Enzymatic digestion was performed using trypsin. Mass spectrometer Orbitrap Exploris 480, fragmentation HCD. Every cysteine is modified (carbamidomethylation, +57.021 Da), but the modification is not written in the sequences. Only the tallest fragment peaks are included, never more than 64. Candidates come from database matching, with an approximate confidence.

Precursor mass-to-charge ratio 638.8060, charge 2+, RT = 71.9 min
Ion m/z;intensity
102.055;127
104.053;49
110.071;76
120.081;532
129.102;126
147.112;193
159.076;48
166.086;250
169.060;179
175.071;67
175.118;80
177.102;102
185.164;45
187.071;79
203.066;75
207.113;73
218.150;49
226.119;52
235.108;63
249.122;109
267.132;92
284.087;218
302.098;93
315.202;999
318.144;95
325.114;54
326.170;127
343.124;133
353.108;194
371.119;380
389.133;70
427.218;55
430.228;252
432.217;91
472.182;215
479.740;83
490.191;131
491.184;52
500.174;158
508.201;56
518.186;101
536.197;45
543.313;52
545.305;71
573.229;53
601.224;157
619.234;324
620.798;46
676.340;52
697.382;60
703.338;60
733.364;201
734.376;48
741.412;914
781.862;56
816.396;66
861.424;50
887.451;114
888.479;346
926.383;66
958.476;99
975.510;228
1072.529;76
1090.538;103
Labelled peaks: 147.112 is y1 +K | 218.150 is y2 +A | 315.202 is y3 +P | 430.228 is y4 +D | 543.313 is y5 +I | 741.412 is y7 +TP | 888.479 is y8 +F | 975.510 is y9 +S | 1090.538 is y10 +D | 187.071 is b2 +EG | 302.098 is b3 +D | 389.133 is b4 +S | 536.197 is b5 +F | 129.102 is y1-H2O | 1072.529 is y10-H2O | 169.060 is b2-H2O | 284.087 is b3-H2O | 371.119 is b4-H2O | 518.186 is b5-H2O | 619.234 is b6-H2O | 102.055 is a1 | 159.076 is a2 | 508.201 is a5 | 175.071 is int(DS-CO) | 203.066 is int(DS) | 207.113 is int(SF-CO) | 235.108 is int(SF) | 249.122 is int(FT) | 326.170 is int(PID) | 427.218 is int(TPID) | 120.081 is imm. F
Matches:
  EGDSFTPIDPAK (confidence 99%)
Monoisotopic mass: 1275.5983 Da | Precursor error: -0.7 ppm | Cleavages seen: 9 of 11 | From protein: 5'-nucleotidase (RL4075, Q1MBW9) | Position in protein: 464-475 | Taxon: Rhizobium johnstonii